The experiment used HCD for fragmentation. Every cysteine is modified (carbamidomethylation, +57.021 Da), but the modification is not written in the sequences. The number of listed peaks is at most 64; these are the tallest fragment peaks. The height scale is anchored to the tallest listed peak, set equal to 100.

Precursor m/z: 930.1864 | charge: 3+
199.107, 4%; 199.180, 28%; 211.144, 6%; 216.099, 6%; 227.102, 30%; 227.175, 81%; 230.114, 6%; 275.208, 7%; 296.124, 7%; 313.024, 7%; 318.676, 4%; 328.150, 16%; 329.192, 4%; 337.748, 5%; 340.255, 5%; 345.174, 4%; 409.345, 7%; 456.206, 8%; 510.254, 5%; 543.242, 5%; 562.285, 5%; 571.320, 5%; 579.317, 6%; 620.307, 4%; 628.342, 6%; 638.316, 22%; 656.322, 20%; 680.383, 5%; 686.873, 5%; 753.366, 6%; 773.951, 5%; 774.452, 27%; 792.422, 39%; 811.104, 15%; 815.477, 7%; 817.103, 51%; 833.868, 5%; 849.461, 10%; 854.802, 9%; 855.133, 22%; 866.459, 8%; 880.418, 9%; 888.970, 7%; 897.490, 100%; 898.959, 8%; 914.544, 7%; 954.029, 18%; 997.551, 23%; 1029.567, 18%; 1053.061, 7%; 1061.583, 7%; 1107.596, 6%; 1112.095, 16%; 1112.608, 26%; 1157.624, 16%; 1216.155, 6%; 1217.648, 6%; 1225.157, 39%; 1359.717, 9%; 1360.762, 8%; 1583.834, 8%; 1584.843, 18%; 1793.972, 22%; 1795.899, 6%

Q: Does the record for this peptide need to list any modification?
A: None to report.

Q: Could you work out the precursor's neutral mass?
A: It is 2787.537 Da, since (m/z − 1.00728) × 3 gives that value.

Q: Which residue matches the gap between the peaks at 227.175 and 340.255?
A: The gap amounts to 113.080; the matching residue is leucine or isoleucine (L/I) at residue mass 113.084.

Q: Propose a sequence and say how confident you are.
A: LLLPETQSLPLPDTIQDVQNQAVKK - confident

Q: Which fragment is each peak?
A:
  199.107 internal PE-CO
  199.180 a2
  211.144 internal LP
  216.099 internal QS
  227.102 internal PE
  227.175 b2
  230.114 internal TQ
  275.208 y2
  328.150 internal PET
  340.255 b3
  456.206 internal PETQ
  543.242 internal PETQS
  579.317 y10++
  656.322 internal PETQSL
  792.422 y14++
  815.477 y7
  817.103 y22+++
  854.802 y23+++
  855.133 y23+++ M+1
  888.970 y16-NH3++
  897.490 y16++
  914.544 y8
  954.029 y17++
  997.551 y18++
  1029.567 y9
  1053.061 y19-NH3++
  1061.583 y19++
  1112.095 y20++
  1157.624 y10
  1216.155 y22-H2O++
  1225.157 y22++
  1583.834 y14
  1793.972 y16